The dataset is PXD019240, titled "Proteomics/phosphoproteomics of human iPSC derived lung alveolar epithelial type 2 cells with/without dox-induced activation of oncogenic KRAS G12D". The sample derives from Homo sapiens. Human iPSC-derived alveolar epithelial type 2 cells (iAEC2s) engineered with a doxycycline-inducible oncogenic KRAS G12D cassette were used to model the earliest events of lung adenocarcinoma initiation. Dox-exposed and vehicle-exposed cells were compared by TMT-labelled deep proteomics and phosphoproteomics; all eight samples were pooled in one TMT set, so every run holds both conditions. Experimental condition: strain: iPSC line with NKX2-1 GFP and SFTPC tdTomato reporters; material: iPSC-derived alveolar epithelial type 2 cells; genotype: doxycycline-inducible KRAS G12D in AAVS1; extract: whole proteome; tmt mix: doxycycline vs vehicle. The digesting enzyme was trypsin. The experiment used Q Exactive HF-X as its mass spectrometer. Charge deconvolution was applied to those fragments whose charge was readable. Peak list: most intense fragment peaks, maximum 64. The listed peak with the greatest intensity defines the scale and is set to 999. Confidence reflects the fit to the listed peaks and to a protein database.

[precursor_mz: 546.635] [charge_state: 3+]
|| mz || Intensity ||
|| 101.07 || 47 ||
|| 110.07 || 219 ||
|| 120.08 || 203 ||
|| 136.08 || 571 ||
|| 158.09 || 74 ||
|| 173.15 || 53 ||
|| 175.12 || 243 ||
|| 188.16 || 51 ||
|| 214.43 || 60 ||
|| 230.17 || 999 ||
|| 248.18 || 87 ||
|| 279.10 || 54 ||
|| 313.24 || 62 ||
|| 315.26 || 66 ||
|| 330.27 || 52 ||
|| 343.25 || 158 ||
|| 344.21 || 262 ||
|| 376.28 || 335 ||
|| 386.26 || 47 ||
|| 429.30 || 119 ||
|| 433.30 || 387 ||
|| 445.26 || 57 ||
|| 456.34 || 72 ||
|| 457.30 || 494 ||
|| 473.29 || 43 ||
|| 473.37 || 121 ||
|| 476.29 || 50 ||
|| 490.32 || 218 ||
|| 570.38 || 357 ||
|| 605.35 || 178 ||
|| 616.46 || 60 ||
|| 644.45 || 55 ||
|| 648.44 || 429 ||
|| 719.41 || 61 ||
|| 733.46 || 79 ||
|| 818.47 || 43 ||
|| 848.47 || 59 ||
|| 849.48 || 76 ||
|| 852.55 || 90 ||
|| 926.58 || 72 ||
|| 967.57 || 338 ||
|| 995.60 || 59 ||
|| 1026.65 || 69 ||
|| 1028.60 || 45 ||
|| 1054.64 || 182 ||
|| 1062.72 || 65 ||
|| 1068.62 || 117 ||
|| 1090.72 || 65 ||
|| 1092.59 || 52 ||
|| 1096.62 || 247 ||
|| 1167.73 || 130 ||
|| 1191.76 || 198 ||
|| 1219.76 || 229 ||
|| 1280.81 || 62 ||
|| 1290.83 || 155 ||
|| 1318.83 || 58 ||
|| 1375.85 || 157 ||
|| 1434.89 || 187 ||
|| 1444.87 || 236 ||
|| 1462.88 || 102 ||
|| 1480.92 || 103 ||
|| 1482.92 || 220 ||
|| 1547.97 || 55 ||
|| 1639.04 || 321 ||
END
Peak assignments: 376.28: y(1), 490.32: y(2), 605.35: y(3), 344.21: b(1), 457.30: b(2), 570.38: b(3), 848.47: b(5), 473.29: y(2)-NH3, 429.30: a(2), 136.08: Imm-Y, 230.17: whole tag
Best candidate: [TMT6plex]-NLIYDNADNK[TMT6plex] [very high, 99%]
Bond coverage: 7 of 9
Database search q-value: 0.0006
Stretches of unproven order: Y4-D5, N6-A7